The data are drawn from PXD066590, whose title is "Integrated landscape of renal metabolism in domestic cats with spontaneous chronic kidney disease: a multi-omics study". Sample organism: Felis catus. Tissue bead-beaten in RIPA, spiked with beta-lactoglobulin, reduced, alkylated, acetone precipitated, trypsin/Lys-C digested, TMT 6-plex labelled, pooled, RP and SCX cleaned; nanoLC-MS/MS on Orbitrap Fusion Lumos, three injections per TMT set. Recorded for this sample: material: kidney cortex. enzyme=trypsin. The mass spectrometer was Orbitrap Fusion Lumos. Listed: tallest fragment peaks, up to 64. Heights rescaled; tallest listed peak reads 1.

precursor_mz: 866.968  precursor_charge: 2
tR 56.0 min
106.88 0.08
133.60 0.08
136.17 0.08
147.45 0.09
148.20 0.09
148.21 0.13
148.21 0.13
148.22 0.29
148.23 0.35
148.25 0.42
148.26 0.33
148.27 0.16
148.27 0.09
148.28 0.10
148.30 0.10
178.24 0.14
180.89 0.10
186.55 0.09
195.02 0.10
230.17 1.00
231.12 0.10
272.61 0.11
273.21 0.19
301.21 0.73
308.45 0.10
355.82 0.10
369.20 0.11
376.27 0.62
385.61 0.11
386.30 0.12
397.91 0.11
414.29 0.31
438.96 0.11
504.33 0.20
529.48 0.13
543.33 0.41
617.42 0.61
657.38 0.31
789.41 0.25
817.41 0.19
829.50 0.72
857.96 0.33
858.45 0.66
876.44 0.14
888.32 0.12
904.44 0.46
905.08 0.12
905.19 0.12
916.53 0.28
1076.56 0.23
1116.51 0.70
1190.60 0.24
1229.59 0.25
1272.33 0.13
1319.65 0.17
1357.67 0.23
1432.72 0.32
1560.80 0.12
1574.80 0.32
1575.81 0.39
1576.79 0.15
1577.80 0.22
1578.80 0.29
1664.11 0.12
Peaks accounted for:
- tag ion, 230.17
- a1, 273.21
- b1, 301.21
- y1, 376.27
- a2, 386.30
- b2, 414.29
- y2, 504.33
- b3, 543.33
- y3, 617.42
- b4, 657.38
- a5, 789.41
- b5, 817.41
- y5, 829.50
- prec-H2O^2, 857.96
- prec-NH3^2, 858.45
- a6, 876.44
- b6, 904.44
- y6, 916.53
- y7, 1076.56
- b8, 1116.51
- y8, 1190.60
- b9, 1229.59
- y9, 1319.65
- b10, 1357.67
- y10, 1432.72
Top candidate: [TMT6plex]-ALENC[Carbamidomethyl]SPDLQK[TMT6plex] - 0.99
Mods: a TMT 6/10/11-plex tag on the N-terminus, carbamidomethylation on C5 and a TMT 6/10/11-plex tag on K11; Bonds covered: 9 of 10; Taxon: Felis catus; Neutral mass: 1731.921 Da